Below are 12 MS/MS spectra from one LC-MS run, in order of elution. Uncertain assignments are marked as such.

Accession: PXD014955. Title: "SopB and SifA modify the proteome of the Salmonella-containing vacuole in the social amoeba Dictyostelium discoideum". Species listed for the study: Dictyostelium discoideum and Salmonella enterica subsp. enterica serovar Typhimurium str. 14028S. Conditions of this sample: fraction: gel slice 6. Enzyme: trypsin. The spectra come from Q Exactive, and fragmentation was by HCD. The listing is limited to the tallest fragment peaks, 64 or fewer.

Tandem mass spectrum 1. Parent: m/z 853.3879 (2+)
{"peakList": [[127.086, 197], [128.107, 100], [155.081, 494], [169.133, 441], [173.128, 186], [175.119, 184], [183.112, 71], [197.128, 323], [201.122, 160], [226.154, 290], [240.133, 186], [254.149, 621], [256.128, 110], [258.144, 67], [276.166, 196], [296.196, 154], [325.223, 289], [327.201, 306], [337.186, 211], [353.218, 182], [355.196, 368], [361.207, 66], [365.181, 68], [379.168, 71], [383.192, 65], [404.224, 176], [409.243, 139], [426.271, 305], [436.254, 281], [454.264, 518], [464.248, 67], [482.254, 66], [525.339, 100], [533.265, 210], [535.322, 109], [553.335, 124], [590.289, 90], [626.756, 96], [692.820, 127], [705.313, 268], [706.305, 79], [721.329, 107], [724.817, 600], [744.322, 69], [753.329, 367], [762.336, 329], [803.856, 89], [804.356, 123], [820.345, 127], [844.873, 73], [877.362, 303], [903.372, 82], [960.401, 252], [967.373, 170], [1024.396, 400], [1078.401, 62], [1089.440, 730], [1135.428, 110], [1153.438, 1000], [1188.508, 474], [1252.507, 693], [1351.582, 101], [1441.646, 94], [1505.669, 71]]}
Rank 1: VTGPVVEM[+15.9949]DGD[+57.0215]EQTR
How sure: possible
Close rivals: VTGPVVEM[+15.9949]DGDE[+57.0215]QTR (unlikely)
Localization is not certain.
Peak annotations for the first candidate: y9 (1153.438), y9-CH4SO (1089.440), y10 (1252.507), int GPV (254.149), y12²⁺ (724.817), b5 (454.264), int GP (155.081), y10-CH4SO (1188.508), int PV-CO (169.133), y8 (1024.396), b4 (355.196), y13²⁺ (753.329), y6 (762.336), int PV (197.128), a4 (327.201), a5 (426.271), y7 (877.362), b5-H2O (436.254), y5 (705.313), y8-CH4SO (960.401), b4-H2O (337.186), y4 (533.265), int GP-CO (127.086), y2 (276.166), b3-H2O (240.133), a2 (173.128), y1 (175.119), int GPVV (353.218), y3 (404.224), b2 (201.122), int PVV (296.196), y12-CH4SO²⁺ (692.820), b6 (553.335), y14²⁺ isotope (804.356), int TGP (256.128), y9-H2O (1135.428), b6-H2O (535.322), y13-CH4SO²⁺ (721.329), y11 (1351.582), a6 (525.339), y10²⁺ (626.756), y13-CH4SO (1441.646), y14²⁺ (803.856), prec-NH3²⁺ (844.873), b2-H2O (183.112), y6-H2O (744.322), b3 (258.144)

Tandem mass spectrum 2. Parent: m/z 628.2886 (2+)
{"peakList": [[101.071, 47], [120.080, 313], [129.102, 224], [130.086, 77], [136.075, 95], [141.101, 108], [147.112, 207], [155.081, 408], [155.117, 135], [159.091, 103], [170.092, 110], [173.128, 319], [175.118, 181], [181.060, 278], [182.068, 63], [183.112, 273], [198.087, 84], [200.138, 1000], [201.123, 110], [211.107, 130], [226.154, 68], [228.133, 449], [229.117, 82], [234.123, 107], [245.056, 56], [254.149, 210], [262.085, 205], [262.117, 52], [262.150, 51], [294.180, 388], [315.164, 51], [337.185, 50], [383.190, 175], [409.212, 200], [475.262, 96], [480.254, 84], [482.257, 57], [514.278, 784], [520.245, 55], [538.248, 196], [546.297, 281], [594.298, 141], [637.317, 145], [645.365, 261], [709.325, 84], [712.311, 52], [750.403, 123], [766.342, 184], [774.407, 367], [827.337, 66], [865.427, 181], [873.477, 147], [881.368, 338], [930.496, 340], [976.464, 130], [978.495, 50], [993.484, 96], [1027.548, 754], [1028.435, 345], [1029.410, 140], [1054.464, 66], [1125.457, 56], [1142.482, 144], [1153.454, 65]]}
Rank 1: INFDD[+57.0215]NASFR
How sure: possible
Close rivals: INFD[+57.0215]DNASFR (unlikely); NM[+15.9949]QDLVEDFK with an M+1 precursor (unlikely)
Peak annotations for the first candidate: a2 (200.138), b2 (228.133), y8 (1028.435), y7 (881.368), imm F (120.080), y3 (409.212), y6 (766.342), y1 (175.118), y9 (1142.482), y5 (594.298), b2-NH3 (211.107), y4 (480.254), y9-NH3 (1125.457)

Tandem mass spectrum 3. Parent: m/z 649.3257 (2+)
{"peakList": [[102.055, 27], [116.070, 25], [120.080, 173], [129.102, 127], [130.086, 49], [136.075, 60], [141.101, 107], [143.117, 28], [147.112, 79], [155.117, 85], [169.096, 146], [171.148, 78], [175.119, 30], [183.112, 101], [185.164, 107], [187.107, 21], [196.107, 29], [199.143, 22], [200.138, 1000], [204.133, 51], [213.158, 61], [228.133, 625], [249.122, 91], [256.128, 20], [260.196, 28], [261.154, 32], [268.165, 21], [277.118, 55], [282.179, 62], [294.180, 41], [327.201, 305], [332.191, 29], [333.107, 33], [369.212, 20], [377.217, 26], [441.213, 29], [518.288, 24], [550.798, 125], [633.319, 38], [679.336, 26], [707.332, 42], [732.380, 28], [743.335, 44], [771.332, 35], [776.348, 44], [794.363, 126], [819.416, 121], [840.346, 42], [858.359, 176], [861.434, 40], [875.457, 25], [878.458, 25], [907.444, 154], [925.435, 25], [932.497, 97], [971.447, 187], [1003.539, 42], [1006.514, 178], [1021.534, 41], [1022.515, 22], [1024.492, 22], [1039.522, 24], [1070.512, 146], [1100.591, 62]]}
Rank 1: NIVLS[+27.9949]GGSTM[+15.9949]FK
How sure: likely
Close rivals: NIVLSGGS[+27.9949]TM[+15.9949]FK (unlikely); NIVLSGGST[+27.9949]M[+15.9949]FK (unlikely)
Localization is not certain.
Peak annotations for the first candidate: a2 (200.138), b2 (228.133), b3 (327.201), y9 (971.447), y10-CH4SO (1006.514), y8 (858.359), imm F (120.080), y9-CH4SO (907.444), y10 (1070.512), y1-H2O (129.102), y8-CH4SO (794.363), int IV-CO (185.164), y1 (147.112), int IV (213.158), y1-NH3 (130.086), y7 (743.335), y8-H2O (840.346), y2 (294.180), y3 (441.213), y3-CH4SO (377.217), y7-CH4SO (679.336)

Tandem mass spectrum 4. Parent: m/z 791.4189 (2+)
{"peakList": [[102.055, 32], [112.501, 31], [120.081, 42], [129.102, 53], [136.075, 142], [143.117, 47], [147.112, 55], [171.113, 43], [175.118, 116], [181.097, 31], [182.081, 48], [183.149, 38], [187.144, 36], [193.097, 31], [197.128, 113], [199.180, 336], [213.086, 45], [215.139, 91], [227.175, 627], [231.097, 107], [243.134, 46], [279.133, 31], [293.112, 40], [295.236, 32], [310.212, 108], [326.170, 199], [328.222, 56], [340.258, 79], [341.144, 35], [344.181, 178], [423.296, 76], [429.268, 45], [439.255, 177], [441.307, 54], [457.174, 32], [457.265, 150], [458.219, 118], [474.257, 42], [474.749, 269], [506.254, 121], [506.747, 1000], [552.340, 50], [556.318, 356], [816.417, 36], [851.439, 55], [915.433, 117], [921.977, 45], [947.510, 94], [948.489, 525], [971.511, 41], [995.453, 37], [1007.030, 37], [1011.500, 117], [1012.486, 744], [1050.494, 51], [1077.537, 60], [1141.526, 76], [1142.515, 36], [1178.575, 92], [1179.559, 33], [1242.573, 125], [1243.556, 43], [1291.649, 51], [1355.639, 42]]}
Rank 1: ILLTEPPM[+15.9949]N[+0.9840]PVANR
How sure: confident
Close rivals: none
Share of listed intensity explained: 78%
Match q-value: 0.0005
Peak annotations: y9²⁺ (506.747), y9 (1012.486), b2 (227.175), y9-CH4SO (948.489), y5 (556.318), a2 (199.180), y9-CH4SO²⁺ (474.749), int LTE-H2O (326.170), int LTE (344.181), int LLTE (457.265), y11 (1242.573), y8²⁺ (458.219), y8 (915.433), y1 (175.118), int PV (197.128), int LLT-H2O (310.212), int TE (231.097), y11-CH4SO (1178.575), int LT (215.139), b3 (340.258), b4-H2O (423.296), y10 (1141.526), int LLT (328.222), y8-CH4SO (851.439), b4 (441.307), b5-H2O (552.340), int VA-CO (143.117), int N[+0.9840]P (213.086), int VA (171.113), y9-NH3 (995.453), int LT-CO (187.144), int PPM[+15.9949]N[+0.9840] (457.174), imm E (102.055)

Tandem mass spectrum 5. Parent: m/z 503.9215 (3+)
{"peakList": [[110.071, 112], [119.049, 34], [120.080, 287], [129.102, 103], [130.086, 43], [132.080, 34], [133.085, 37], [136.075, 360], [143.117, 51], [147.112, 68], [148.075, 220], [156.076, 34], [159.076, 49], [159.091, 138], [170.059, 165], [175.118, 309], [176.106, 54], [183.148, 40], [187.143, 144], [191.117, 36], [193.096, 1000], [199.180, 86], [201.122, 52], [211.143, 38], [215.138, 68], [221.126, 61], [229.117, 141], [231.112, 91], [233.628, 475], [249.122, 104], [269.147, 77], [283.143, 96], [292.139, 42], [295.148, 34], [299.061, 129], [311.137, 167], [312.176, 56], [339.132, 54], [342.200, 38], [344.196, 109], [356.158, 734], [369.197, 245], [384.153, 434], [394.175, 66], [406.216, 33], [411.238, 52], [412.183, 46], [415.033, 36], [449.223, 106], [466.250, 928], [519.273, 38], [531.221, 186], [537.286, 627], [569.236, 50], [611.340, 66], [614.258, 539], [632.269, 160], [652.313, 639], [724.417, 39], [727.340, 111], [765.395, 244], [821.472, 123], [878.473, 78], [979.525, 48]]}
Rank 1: [+57.0215]-YYFTIIDAPGHR
How sure: likely
Close rivals: none
Peak annotations: a1 (193.096), y4 (466.250), a2 (356.158), y6 (652.313), y5 (537.286), b4-H2O (614.258), y4²⁺ (233.628), b2 (384.153), imm Y (136.075), y1 (175.118), imm F (120.080), y3 (369.197), y7 (765.395), b3 (531.221), int YF (311.137), b4 (632.269), int TI-CO (187.143), int ID (229.117), imm H (110.071), b5-H2O (727.340), y4-NH3 (449.223), int FT (249.122), int YF-CO (283.143), int FT-H2O (231.112), y8 (878.473), y5²⁺ (269.147), int TI (215.138), int YFT-H2O (394.175), int FT-CO (221.126), y2 (312.176), int ID-CO (201.122), y9 (979.525), int YFT (412.183), int PGH (292.139), int IID (342.200), y2-NH3 (295.148)

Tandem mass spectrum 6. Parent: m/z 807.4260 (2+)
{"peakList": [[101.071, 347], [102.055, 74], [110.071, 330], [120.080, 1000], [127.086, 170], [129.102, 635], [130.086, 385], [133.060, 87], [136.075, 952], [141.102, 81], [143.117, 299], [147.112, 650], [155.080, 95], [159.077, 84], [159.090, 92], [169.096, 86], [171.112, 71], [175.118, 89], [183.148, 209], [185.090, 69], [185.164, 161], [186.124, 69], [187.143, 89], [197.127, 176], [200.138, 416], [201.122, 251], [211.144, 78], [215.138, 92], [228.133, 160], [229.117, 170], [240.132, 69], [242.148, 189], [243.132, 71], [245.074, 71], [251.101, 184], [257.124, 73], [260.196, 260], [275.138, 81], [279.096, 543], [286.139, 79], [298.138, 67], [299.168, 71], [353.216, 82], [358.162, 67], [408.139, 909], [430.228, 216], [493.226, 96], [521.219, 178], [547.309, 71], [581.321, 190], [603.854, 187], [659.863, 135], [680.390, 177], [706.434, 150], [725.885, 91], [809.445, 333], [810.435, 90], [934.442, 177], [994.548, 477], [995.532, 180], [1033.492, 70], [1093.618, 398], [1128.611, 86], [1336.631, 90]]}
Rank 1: YDEIVK[+57.0215]EVSSFIK
How sure: likely
Close rivals: YDEIVKE[+57.0215]VSSFIK (unlikely)
Localization is not certain.
Peak annotations for the first candidate: imm F (120.080), imm Y (136.075), b3 (408.139), y1 (147.112), y1-H2O (129.102), b2 (279.096), y8 (994.548), y9 (1093.618), y1-NH3 (130.086), y7 (809.445), y2 (260.196), int EV-CO (201.122), y5 (581.321), y10²⁺ (603.854), a2 (251.101), b4 (521.219), b7 (934.442), y6 (680.390), int EV (229.117), y11-NH3²⁺ (659.863), a4 (493.226), int EI-CO (215.138), y12²⁺ (725.885), b11-H2O (1336.631), imm E (102.055), int DE (245.074), y9²⁺ (547.309), int EI (243.132)

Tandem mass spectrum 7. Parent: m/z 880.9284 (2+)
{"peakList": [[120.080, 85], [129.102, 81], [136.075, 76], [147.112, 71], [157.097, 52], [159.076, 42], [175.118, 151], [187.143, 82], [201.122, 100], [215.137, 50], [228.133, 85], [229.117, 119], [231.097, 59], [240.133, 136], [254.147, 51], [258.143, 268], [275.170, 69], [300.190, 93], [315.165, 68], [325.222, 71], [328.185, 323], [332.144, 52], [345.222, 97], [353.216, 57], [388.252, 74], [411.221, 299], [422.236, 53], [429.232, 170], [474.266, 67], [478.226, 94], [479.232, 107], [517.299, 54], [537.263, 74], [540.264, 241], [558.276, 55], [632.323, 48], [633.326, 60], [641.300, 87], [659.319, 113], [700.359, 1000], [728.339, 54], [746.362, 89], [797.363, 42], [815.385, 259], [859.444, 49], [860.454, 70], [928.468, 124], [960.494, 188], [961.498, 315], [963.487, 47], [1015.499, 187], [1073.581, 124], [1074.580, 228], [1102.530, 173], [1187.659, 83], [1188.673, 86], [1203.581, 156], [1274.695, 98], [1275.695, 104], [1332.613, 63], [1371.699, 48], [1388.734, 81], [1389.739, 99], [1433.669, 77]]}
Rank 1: [+27.9949]-SLVTETSSLDPEEGIR
How sure: likely
Close rivals: S[+27.9949]LVTETSSLDPEEGIR (unlikely)
Localization is not certain.
Peak annotations for the first candidate: y6 (700.359), b3 (328.185), b4-H2O (411.221), y7 (815.385), b5-H2O (540.264), y9 (1015.499), y10 (1102.530), b4 (429.232), y11 (1203.581), y1 (175.118), y8 (928.468), b2 (229.117), b6 (659.319), a2 (201.122), y3 (345.222), a3 (300.190), y13 (1433.669), y4 (474.266), y12 (1332.613), int TE (231.097), b5 (558.276), b7-H2O (728.339), int TET (332.144)

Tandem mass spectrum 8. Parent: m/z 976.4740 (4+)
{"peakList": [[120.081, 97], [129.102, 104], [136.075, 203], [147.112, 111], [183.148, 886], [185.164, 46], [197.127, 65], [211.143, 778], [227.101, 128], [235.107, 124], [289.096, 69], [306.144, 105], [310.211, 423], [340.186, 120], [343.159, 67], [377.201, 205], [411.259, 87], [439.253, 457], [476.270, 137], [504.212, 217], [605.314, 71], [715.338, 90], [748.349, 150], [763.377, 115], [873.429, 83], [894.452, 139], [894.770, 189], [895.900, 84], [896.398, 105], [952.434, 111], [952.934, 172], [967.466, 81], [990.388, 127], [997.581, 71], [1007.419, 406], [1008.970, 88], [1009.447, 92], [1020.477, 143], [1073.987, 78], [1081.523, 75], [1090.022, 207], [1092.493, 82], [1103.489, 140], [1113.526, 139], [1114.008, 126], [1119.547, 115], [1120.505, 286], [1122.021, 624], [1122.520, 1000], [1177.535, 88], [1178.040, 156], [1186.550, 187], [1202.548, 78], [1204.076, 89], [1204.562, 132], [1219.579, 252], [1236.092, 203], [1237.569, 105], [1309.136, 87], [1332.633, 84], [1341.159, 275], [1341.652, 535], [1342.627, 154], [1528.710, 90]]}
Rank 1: YAAIC[+57.0215]QENGLVPIVEPEILM[+15.9949]DGNHTVEQSAEVTEK with an M+3 precursor
How sure: confident
Close rivals: none
Share of listed intensity explained: 85%
Peak annotations: y20²⁺ isotope (1122.520), int PI-CO (183.148), int PI (211.143), y20²⁺ (1122.021), y24²⁺ isotope (1341.652), int PIVE (439.253), int LVP (310.211), b9 (1007.419), b10 (1120.505), y24²⁺ (1341.159), b11 (1219.579), y20-CH4SO²⁺ (1090.022), y3 (377.201), imm Y (136.075), y22²⁺ (1236.092), y21²⁺ (1186.550), y17²⁺ isotope (952.934), y21-NH3²⁺ (1178.040), y20³⁺ (748.349), y9 (1020.477), b10-NH3 (1103.489), y20-NH3²⁺ (1113.526), y24³⁺ (894.452), y4 (476.270), int EP (227.101), b9-NH3 (990.388), b2 (235.107), int PEI (340.186), y7 (763.377), y10 (1119.547), y17²⁺ (952.434), y1 (147.112), b3 (306.144), y16²⁺ isotope (896.398), y1-H2O (129.102), y14 (1528.710), y22-CH4SO²⁺ (1204.076), y21-H2O²⁺ (1177.535), y18²⁺ (1008.970), y24-NH3²⁺ (1332.633), y16²⁺ (895.900), y8-H2O (873.429), b11-NH3 (1202.548), y5 (605.314), int C[+57.0215]Q (289.096), int VP (197.127)

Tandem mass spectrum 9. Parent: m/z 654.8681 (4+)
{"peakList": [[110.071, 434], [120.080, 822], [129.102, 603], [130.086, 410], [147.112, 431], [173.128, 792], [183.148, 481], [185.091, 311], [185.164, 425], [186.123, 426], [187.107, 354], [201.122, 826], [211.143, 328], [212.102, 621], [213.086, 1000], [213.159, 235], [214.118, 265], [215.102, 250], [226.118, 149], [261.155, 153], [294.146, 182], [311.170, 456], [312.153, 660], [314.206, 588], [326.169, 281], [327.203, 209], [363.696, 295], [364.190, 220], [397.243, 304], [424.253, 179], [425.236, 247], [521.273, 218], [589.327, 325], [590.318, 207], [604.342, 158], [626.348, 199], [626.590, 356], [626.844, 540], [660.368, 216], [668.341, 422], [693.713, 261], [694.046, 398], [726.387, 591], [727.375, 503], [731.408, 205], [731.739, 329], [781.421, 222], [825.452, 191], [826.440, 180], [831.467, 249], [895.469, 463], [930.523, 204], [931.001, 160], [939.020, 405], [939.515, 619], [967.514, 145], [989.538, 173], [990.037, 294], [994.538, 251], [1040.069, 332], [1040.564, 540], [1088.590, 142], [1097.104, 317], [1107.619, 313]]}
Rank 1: LPN[+0.9840]VLTTPIRPDLVNFVHTNLNK
How sure: likely
Close rivals: LPNVLTTPIRPDLVN[+0.9840]FVHTNLNK (unlikely)
Localization is not certain.
Peak annotations for the first candidate: imm F (120.080), int PN[+0.9840]V (312.153), y16²⁺ isotope (939.515), y1-H2O (129.102), y6 (726.387), int VLT (314.206), y22⁴⁺ isotope (626.844), y18²⁺ isotope (1040.564), a2 (183.148), imm H (110.071), y1 (147.112), y1-NH3 (130.086), y16²⁺ (939.020), y18³⁺ isotope (694.046), y22⁴⁺ (626.590), y18²⁺ (1040.069), y19³⁺ isotope (731.739), b2 (211.143), y5 (589.327), a4 (397.243), y6²⁺ (363.696), y17²⁺ isotope (990.037), b3 (326.169), y18³⁺ (693.713), b4 (425.236), int LVN (327.203), y19³⁺ (731.408), y16³⁺ (626.348), y7 (825.452), y17²⁺ (989.538), y2 (261.155)

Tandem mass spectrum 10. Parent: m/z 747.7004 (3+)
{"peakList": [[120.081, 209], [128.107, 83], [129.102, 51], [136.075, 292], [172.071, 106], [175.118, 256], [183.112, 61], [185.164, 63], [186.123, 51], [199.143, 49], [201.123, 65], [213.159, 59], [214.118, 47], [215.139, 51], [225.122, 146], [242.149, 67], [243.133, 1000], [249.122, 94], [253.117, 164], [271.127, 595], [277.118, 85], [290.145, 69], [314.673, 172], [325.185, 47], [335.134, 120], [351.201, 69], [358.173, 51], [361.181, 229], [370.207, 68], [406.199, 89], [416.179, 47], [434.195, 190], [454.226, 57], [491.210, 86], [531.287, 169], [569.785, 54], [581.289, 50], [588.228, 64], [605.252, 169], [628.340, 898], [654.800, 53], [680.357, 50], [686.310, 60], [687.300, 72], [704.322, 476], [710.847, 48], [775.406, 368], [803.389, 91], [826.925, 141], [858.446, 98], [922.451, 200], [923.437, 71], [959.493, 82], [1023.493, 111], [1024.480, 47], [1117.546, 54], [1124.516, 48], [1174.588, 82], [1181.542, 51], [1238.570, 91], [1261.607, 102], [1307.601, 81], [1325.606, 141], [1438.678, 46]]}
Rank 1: [+42.0106]-DLYGNVVLSGGTTM[+15.9949]FPGIADR
How sure: likely
Close rivals: none
Peak annotations: a2 (243.133), y6 (628.340), b2 (271.127), b6 (704.322), y7 (775.406), imm Y (136.075), y1 (175.118), y3 (361.181), imm F (120.081), y8 (922.451), b3 (434.195), y6²⁺ (314.673), y5 (531.287), b5 (605.252), b2-H2O (253.117), y13 (1325.606), int YGN (335.134), y9 (1023.493), int GN (172.071), y13-CH4SO (1261.607), y8-CH4SO (858.446), y12 (1238.570), b7 (803.389), a3 (406.199), b4 (491.210), y9-CH4SO (959.493), y13-H2O (1307.601), b6-NH3 (687.300), y2 (290.145), int GNVV (370.207), int GIA (242.149), int LS (201.123), b5-NH3 (588.228), int VL-CO (185.164), int LS-H2O (183.112), b6-H2O (686.310), int VL (213.159), int PGIAD (454.226), b11 (1117.546), y13-NH3²⁺ (654.800), y11 (1181.542), int NV-CO (186.123), int VV (199.143), y14-H2O²⁺ (710.847), int NV (214.118), b3-H2O (416.179), y14 (1438.678)

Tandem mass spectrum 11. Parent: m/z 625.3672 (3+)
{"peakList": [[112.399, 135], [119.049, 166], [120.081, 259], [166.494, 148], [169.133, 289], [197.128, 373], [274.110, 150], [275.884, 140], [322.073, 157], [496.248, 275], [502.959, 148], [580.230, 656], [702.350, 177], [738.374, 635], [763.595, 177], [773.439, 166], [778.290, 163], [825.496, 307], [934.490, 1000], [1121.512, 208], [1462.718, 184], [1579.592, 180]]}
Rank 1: DKLLIELLPVLESFSR with an M+2 precursor
How sure: probable
Close rivals: none
Share of listed intensity explained: 51%
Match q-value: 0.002
Peak annotations: y8 (934.490), y6 (738.374), int PV (197.128), b7 (825.496), int PV-CO (169.133), y4 (496.248), imm F (120.081)

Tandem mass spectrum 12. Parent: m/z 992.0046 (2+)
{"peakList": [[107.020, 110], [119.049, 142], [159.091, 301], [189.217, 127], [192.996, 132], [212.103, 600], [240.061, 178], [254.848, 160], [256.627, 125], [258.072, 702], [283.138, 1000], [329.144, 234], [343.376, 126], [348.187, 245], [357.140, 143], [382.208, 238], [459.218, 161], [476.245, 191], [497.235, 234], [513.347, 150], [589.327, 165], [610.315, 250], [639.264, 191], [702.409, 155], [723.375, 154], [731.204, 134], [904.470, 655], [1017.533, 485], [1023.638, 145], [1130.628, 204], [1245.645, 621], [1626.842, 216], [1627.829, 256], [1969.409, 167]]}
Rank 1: [+27.9949]-DNVPNAVDILSDILQNSK
How sure: likely
Close rivals: none
Peak annotations: int PNA (283.138), b2 (258.072), y8 (904.470), y11 (1245.645), int PN (212.103), y9 (1017.533), int PNAVDI (610.315), y3 (348.187), int VPNA (382.208), int PNAVD (497.235), a3 (329.144), y15 (1626.842), y10 (1130.628), y4 (476.245), b6 (639.264), b2-H2O (240.061), y5 (589.327), y4-NH3 (459.218), y6 (702.409), b3 (357.140)